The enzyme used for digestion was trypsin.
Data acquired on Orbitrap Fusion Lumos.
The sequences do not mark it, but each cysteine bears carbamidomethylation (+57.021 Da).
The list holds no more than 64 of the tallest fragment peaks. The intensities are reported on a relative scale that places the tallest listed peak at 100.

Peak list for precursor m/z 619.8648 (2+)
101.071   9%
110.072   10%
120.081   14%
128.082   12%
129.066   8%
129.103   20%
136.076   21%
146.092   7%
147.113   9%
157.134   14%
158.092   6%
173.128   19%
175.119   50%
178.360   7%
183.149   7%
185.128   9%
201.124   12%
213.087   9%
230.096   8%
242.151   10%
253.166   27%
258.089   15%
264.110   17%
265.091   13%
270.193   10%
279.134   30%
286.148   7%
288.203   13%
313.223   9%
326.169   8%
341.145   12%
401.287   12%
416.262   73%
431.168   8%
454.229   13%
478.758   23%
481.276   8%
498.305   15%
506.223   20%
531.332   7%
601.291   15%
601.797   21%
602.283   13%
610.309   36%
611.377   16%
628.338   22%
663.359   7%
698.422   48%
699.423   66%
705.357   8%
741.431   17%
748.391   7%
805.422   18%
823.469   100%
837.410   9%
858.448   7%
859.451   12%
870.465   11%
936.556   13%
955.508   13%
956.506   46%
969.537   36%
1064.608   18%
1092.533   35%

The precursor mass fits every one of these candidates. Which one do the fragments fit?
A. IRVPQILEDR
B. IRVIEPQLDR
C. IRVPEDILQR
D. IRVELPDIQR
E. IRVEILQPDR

D (IRVELPDIQR).

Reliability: confident
Ion assignments: imm(Q) at 101.071, y1-NH3 at 158.092, y1 at 175.119, b2-NH3 at 253.166, b2 at 270.193, y2-NH3 at 286.148, internal LPD at 326.169, y3 at 416.262, internal PDIQ at 454.229, b4-NH3 at 481.276, b4 at 498.305, y5 at 628.338, y6 at 741.431, b7 at 823.469, y7 at 870.465, b8 at 936.556, y8 at 969.537, b9 at 1064.608